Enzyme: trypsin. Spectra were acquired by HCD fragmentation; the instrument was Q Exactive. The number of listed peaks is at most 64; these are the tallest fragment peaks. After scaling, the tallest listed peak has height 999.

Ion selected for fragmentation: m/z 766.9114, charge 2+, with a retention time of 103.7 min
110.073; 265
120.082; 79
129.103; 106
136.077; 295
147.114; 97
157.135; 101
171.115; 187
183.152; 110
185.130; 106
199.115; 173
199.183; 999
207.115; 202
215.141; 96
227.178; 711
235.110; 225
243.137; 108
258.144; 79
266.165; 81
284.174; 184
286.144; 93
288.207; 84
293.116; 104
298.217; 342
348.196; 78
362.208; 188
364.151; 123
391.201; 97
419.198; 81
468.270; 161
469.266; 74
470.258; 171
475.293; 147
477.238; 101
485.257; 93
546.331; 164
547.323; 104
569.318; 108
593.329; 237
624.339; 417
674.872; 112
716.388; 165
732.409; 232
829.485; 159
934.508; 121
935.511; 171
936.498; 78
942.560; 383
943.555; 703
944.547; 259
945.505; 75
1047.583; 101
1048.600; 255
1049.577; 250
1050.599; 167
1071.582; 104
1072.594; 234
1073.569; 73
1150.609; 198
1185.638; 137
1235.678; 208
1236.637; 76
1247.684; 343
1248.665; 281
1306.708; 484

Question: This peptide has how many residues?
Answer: 13 amino acid residues.

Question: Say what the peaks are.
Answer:
110.073,imm. H
120.082,imm. F
129.103,y1-H2O
136.077,imm. Y
147.114,y1
258.144,a3
266.165,y2-H2O
284.174,y2
286.144,b3
419.198,internal PTGY
470.258,y3
569.318,y4
624.339,y10++
716.388,y5
829.485,y6
1049.577,y8
1150.609,y9
1247.684,y10

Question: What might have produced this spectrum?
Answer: DGLPTGYLFVWHK (99%)

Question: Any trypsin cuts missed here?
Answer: No missed sites.